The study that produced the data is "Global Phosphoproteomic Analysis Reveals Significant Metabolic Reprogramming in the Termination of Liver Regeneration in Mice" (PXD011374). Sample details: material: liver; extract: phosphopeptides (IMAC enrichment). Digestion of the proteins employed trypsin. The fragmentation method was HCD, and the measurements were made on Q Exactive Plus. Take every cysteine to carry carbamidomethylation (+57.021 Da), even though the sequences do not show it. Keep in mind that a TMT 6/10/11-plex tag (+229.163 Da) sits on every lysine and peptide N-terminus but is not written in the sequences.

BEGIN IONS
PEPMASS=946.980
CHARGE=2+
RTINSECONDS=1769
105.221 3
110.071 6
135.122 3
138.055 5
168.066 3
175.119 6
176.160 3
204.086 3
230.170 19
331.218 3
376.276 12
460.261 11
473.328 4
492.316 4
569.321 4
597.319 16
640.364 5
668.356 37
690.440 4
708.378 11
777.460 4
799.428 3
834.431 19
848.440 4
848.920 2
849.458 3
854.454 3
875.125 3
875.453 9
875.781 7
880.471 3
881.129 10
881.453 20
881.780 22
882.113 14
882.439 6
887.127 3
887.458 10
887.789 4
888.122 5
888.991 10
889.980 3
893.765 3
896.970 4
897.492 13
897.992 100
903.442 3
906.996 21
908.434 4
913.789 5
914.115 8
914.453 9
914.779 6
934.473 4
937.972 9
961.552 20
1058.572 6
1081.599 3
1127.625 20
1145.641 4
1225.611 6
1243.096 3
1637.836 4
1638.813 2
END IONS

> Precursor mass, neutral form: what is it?
The m/z less the proton mass (1.00728), all multiplied by 2, is 1891.945 Da.

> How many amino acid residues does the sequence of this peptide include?
Length: 14 residues.

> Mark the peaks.
376.276 is y1 +K | 690.440 is y5 | 777.460 is y6 +S | 961.552 is y8 +PS | 1225.611 is y10 +PS[Phospho] | 331.218 is b1 +T | 460.261 is b2 +E | 597.319 is b3 +H | 668.356 is b4 +A | 1127.625 is y10-H3PO4 | 834.431 is b6-H3PO4 | 569.321 is a3 | 640.364 is a4 | 897.992 is precursor-H3PO4 2+ | 937.972 is precursor-H2O 2+ | 110.071 is Imm-H | 230.170 is tag ion

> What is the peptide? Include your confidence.
TEHAPS[Phospho]PSSGGTVK, probability 99%

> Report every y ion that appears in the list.
y1, y5, y6, y8 and y10.

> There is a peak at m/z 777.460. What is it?
Ion y6 is the peak at m/z 777.460: the last 6 residues (SGGTVK), charge 1+.

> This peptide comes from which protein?
Cyclin-dependent kinase 13 (Cdk13, Q69ZA1), residues 521 to 534.

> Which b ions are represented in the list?
b1, b2, b3 and b4.